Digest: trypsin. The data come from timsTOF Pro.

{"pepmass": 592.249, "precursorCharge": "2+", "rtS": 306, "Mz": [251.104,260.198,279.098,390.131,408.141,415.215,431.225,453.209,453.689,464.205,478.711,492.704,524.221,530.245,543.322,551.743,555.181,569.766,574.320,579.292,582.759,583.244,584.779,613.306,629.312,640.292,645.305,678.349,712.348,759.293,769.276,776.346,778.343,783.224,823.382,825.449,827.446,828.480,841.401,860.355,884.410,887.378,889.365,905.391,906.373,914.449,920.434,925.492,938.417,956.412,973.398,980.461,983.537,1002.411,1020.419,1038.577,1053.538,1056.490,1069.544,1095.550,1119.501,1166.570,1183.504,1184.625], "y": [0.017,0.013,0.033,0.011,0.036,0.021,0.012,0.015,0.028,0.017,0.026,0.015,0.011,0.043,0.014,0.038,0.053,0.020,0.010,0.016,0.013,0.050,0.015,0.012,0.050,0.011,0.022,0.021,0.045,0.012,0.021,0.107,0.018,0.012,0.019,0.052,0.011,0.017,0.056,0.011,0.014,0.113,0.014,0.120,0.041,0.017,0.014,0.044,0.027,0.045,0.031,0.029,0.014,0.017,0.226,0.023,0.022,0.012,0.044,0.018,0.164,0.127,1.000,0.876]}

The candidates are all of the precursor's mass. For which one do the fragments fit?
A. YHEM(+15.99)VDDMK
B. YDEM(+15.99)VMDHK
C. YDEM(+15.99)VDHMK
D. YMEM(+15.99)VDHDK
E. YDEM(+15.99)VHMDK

Option C: YDEM(+15.99)VDHMK.

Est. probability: 0.99
Assigned peaks: y8 (1020.419) | y7 (905.391) | y7-18 (887.378) | y6 (776.346) | b4 (555.181) | y5 (629.312) | precursor-18^2 (583.244) | y6-64 (712.348) | y4 (530.245) | b3 (408.141) | b2 (279.098) | y3 (415.215) | b6 (769.276) | a2 (251.104) | y8-18 (1002.411) | b3-18 (390.131)